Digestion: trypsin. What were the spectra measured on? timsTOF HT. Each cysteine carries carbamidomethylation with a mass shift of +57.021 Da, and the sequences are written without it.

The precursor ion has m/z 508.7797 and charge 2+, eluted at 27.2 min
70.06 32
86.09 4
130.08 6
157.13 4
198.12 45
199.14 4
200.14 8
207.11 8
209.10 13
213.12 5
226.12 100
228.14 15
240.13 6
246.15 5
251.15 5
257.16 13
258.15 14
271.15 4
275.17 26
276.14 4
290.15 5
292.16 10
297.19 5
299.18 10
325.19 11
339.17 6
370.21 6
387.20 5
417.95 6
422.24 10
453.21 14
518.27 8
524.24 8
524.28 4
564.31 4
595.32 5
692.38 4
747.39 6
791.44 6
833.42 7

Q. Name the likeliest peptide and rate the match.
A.
#1 PQVQAAFQK: 99%

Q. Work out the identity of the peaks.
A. immonium P at 70.06; a2 at 198.12; b2 at 226.12; y2-18 at 257.16; y2-17 at 258.15; y2 at 275.17; internal AAF at 290.15; a3 at 297.19; b3 at 325.19; y3 at 422.24; b5 at 524.28; y5 at 564.31; b6 at 595.32; y6 at 692.38; y7 at 791.44

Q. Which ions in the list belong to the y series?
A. y2, y3, y5, y6 and y7.